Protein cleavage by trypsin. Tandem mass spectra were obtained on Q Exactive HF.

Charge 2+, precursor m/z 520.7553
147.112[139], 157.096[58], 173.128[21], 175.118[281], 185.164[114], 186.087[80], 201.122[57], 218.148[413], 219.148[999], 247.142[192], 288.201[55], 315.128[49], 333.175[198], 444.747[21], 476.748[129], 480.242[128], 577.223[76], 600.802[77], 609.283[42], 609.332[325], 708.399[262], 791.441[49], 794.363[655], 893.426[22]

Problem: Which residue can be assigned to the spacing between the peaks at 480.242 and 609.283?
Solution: The gap amounts to 129.041; the matching residue is glutamate (E) at residue mass 129.043.

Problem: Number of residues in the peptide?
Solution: It contains 9 residues.

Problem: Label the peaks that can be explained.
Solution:
  147.112 y1
  218.148 y2
  333.175 y3
  480.242 y4
  609.283 y5
  794.363 y7
  893.426 y8
  247.142 b2
  201.122 y2-NH3
  219.148 a2
  157.096 internal-VG
  186.087 internal-GQ
  315.128 internal-GQE

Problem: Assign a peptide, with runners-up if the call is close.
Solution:
1. FVGQEFDAK | 99%